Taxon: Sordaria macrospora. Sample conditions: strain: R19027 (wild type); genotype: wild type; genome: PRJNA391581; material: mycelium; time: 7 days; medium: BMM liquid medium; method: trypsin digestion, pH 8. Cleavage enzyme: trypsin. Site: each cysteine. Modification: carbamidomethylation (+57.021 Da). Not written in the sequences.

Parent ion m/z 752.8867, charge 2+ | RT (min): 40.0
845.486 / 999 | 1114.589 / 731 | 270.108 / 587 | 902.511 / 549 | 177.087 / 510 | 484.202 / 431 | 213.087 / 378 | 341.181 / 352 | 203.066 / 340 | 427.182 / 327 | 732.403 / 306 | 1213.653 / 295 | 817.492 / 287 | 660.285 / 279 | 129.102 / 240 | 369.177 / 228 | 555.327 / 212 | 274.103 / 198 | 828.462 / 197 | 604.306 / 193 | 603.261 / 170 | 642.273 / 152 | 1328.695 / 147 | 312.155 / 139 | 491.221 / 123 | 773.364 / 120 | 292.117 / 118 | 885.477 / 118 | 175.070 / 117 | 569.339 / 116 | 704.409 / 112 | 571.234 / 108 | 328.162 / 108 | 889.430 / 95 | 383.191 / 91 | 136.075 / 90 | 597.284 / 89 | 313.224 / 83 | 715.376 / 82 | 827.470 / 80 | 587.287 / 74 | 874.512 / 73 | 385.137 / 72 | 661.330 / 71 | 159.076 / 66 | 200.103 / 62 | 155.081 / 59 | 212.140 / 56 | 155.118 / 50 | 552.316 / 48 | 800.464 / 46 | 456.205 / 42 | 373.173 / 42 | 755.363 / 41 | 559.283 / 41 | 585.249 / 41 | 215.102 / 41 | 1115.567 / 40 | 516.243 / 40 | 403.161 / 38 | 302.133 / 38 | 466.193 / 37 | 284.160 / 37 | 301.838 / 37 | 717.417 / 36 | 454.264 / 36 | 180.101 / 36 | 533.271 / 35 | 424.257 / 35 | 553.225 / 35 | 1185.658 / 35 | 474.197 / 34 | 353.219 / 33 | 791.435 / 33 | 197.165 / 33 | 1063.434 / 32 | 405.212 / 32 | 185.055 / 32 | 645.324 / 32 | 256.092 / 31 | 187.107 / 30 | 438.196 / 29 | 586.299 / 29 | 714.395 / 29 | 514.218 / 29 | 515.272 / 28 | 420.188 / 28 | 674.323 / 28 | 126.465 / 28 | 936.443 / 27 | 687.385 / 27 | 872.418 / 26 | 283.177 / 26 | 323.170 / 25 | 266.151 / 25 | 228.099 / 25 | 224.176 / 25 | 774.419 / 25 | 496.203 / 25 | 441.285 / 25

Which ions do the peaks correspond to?
y2+ +SA	177.087
y3+ +D	292.117
y6+ +PDV	603.261
y7+ +G	660.285
y8+ +L	773.364
y9+ +Y	936.443
b3+ +KIA	313.224
b4+ +Q	441.285
b5+ +Q	569.339
b6+ +Y	732.403
b7+ +L	845.486
b8+ +G	902.511
b10+ +PD	1114.589
b11+ +V	1213.653
b12+ +D	1328.695
y2-H2O+	159.076
y3-H2O+	274.103
y4-H2O+	373.173
y6-H2O+	585.249
y7-H2O+	642.273
y8-H2O+	755.363
b2-H2O+	224.176
b4-NH3+	424.257
b5-NH3+	552.316
b6-H2O+	714.395
b6-NH3+	715.376
b7-H2O+	827.470
b7-NH3+	828.462
b8-NH3+	885.477
a6+	704.409
a7+	817.492
a8+	874.512
a11+	1185.658
internal-GP	155.081
internal-DS-CO	175.070
internal-DS-H2O	185.055
internal-DV-CO	187.107
internal-AQ	200.103
internal-DS	203.066
internal-PD	213.087
internal-DV	215.102
internal-GPD	270.108
internal-VDS	302.133
internal-PDV	312.155
internal-AQQ	328.162
internal-GPDV	369.177
internal-LGPD	383.191
internal-QYL	405.212
internal-QQY	420.188
internal-PDVD	427.182
internal-PDVDS	514.218
internal-QQYL	533.271
immonium Y	136.075

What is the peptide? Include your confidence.
KIAQQYLGPDVDSA
Conf.: near certain, 99%

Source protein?
Alpha-mannosidase (SMACR_00353, A0A8S8ZHH8), residues 260 to 273.

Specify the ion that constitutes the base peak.
The identity of the m/z 845.486 peak is b7+: the first 7 residues (KIAQQYL), charge 1+.